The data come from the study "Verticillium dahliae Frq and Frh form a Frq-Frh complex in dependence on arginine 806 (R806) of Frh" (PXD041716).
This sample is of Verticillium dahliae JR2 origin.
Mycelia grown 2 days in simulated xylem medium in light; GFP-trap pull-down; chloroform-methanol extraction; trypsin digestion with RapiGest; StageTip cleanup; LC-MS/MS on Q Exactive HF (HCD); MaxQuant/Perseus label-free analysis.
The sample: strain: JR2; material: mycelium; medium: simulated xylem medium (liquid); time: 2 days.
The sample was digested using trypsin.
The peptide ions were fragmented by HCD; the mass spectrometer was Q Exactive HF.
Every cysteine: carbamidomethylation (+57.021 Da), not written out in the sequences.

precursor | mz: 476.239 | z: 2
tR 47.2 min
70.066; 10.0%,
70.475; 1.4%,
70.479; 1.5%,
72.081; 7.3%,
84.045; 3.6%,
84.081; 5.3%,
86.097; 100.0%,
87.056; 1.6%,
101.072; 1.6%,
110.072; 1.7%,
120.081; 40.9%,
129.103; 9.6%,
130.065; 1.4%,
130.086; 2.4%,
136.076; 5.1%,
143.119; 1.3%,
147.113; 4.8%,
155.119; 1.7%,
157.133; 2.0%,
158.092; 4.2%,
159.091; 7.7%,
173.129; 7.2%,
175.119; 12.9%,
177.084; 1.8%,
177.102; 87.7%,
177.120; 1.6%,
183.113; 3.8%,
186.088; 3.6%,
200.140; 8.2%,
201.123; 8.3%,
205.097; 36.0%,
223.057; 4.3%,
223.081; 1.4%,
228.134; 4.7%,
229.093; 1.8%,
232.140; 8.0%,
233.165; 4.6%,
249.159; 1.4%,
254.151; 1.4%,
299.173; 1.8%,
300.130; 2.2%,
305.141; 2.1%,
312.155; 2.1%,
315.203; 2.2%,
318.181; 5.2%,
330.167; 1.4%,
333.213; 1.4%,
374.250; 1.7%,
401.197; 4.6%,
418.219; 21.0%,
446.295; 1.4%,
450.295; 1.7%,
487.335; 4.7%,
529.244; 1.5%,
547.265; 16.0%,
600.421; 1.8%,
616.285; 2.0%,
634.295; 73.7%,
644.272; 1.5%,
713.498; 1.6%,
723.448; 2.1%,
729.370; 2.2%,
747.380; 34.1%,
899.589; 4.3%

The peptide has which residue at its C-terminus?
Arginine (R)

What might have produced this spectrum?
1. GFLSEWGR 99%

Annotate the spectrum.
- 84.045: imm E-H2O
- 86.097: imm L/I
- 120.081: imm F
- 158.092: y1-NH3
- 159.091: imm W
- 173.129: internal LS-CO
- 175.119: y1
- 177.102: a2
- 183.113: internal LS-H2O
- 201.123: internal LS
- 205.097: b2
- 232.140: y2
- 312.155: internal LSE-H2O
- 318.181: b3
- 330.167: internal LSE
- 401.197: y3-NH3
- 418.219: y3
- 547.265: y4
- 616.285: y5-H2O
- 634.295: y5
- 729.370: y6-H2O
- 747.380: y6

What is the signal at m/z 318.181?
Peak m/z 318.181 -> b3: the first 3 residues (GFL), charge 1+.

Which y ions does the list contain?
y1, y2, y3, y4, y5 and y6.

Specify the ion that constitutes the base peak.
You are looking at imm L/I at m/z 86.097, which corresponds to the immonium ion of leucine or isoleucine.